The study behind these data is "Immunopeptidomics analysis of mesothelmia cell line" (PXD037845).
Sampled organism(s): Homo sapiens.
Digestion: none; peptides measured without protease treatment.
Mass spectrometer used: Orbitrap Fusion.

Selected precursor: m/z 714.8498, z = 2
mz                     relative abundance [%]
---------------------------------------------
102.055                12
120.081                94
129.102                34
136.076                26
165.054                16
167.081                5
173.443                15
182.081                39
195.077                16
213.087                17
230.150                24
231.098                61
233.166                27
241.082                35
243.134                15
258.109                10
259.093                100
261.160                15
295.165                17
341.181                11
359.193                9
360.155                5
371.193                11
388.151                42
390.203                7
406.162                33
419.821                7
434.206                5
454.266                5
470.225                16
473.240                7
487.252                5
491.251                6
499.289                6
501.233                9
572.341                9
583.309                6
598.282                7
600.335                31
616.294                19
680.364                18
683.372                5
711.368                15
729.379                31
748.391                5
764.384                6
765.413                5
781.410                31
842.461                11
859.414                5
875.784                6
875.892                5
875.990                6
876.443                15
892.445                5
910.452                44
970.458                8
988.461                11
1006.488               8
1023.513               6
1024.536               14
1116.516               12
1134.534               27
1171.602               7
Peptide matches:
  EEFLETKEQLY (very high)
Modifications: none
Elemental formula: C65H97N13O23
Theoretical neutral mass: 1427.6820 Da
Error: +2.1 ppm
Matched intensity: 68%
Bond coverage: 7 of 10
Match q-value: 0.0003
Source protein: Glutathione S-transferase A4 (GSTA4, O15217)
Position in protein: 32-42
Measured neutral mass: 1427.685 Da
What each peak is: 259.093 is b2, 120.081 is F immonium, 231.098 is a2, 910.452 is y7, 388.151 is b3-H2O, 182.081 is y1, 241.082 is b2-H2O, 406.162 is b3, 781.410 is y6, 1134.534 is b9, 233.166 is int(FL-CO), 136.076 is Y immonium, 230.150 is int(TK), 680.364 is y5, 295.165 is y2, 261.160 is int(FL), 243.134 is int(LE), 1116.516 is b9-H2O, 102.055 is a1, 341.181 is int(ETK-H2O), 371.193 is int(EQL), 988.461 is b8-H2O, 258.109 is int(EQ), 501.233 is b4-H2O, 359.193 is int(ETK), 390.203 is int(EFL), 499.289 is int(KEQL), 764.384 is y6-NH3, 491.251 is int(FLET), 487.252 is int(TKEQ), 892.445 is y7-H2O, 859.414 is b7-H2O